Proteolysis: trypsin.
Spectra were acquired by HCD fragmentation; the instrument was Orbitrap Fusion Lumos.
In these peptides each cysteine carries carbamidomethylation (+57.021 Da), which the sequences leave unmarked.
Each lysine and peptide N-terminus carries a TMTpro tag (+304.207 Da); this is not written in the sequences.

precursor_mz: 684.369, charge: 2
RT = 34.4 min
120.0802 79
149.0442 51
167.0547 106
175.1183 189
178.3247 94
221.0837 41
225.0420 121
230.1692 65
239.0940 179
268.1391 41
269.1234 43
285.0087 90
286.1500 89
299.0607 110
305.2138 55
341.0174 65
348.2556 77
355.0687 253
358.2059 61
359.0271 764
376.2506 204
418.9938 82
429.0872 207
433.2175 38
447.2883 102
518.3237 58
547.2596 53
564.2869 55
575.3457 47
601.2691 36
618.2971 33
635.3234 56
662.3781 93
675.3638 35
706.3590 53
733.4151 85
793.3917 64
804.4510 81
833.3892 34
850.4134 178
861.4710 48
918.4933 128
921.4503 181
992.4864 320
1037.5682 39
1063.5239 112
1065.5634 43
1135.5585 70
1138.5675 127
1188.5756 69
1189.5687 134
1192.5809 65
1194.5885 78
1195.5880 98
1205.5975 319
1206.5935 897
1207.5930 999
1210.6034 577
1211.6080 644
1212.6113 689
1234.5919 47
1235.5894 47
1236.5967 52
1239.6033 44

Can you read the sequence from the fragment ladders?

For precursor m/z 684.369 and charge 2+: neutral mass 1366.723 Da.

y-ion ladder, read starting at the C-terminus, from H2O plus a proton (19.018):
y1 175.1183: +156.1005 = R
y(n) 564.2869: +389.1686 = a stretch of undetermined residues
y(n) 635.3234: +71.0365 = A
y(n) 706.3590: +71.0356 = A
y(n) 793.3917: +87.0327 = S
y(n) 850.4134: +57.0217 = G
y(n) 921.4503: +71.0369 = A
y(n) 992.4864: +71.0361 = A
Beyond the last y ion, up to the whole peptide (MH+): 375.24 = A with the terminal +304.21

For the b series, read from the N-terminus and start from a proton (1.007):
b1 376.2506: +375.2433 = A with the terminal +304.21
b2 447.2883: +71.0377 = A
b3 518.3237: +71.0354 = A
b4 575.3457: +57.0220 = G
b5 662.3781: +87.0324 = S
b6 733.4151: +71.0370 = A
b7 804.4510: +71.0359 = A
b8 861.4710: +57.0200 = G
b9 918.4933: +57.0223 = G
b10 1065.5634: +147.0701 = F
Between the last b ion and the whole peptide (MH+ - H2O): 284.16 = a gap, perhaps Q + R

b 1065.5634 plus y 175.1183 differs from the neutral mass plus two protons by 128.06 = Q

The matched sequence, AAAGSAAGGFQR, has a theoretical mass of 1366.728 Da.

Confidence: very high, 99%
Peak labels:
immonium F 120.08
y1+ 175.12
y2-NH3+ 286.15
intact tag 305.21
a1+ 348.26
b1+ 376.25
y3-NH3+ 433.22
b2+ 447.29
b3+ 518.32
y5-NH3+ 547.26
y5+ 564.29
b4+ 575.35
y6-NH3+ 618.30
y6+ 635.32
b5+ 662.38
parent-H2O++ 675.36
y7+ 706.36
b6+ 733.42
y8+ 793.39
b7+ 804.45
y9-NH3+ 833.39
y9+ 850.41
b8+ 861.47
b9+ 918.49
y10+ 921.45
y11+ 992.49
a10+ 1037.57
b10+ 1065.56